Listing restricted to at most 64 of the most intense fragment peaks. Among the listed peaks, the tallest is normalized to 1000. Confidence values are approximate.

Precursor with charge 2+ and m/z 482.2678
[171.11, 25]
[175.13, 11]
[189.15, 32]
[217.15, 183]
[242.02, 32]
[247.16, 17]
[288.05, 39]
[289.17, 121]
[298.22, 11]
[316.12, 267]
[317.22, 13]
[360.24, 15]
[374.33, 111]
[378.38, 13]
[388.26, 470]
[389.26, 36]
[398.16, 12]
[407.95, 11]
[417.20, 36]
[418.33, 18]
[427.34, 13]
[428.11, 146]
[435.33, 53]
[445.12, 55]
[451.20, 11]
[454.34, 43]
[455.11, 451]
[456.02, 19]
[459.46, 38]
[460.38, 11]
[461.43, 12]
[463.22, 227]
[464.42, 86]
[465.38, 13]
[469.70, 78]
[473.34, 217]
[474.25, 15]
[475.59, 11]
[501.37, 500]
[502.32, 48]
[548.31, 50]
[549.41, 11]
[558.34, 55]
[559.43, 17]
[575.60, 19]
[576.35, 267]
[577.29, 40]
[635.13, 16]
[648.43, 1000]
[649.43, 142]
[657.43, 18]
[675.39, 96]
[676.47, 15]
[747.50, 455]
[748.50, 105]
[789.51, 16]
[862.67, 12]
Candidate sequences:
- TDVFIVNR: 99%
Modifications: none; Molecular formula: C43H70N12O13; Theoretical neutral mass: 962.5185 Da; Precursor mass error: +2.6 ppm; Bond coverage: 5 of 7; From protein: Large ribosomal subunit protein uL2 (rplB, A0A4Q0T0T4); Neutral mass: 962.521 Da
Peak assignments: 648.43 is y5, 501.37 is y4, 388.26 is y3, 747.50 is y6, 316.12 is b3, 576.35 is b5, 463.22 is b4, 473.34 is parent-H2O 2+, 217.15 is b2, 649.43 is y5 13C, 289.17 is y2, 374.33 is y6 2+, 748.50 is y6 13C, 675.39 is b6, 464.42 is b4 13C, 445.12 is b4-H2O, 558.34 is b5-H2O, 435.33 is a4, 548.31 is a5, 502.32 is y4 13C, 577.29 is b5 13C, 288.05 is a3, 389.26 is y3 13C, 189.15 is a2, 559.43 is b5-H2O 13C, 676.47 is b6 13C

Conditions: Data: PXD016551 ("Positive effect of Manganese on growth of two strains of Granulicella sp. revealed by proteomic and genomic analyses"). Organism(s): Granulicella sp. The peptides come from proteins digested with trypsin. Tandem mass spectra were obtained on LTQ Orbitrap Velos by means of CID fragmentation. Low-resolution MS/MS; allow 0.5 m/z on fragment masses.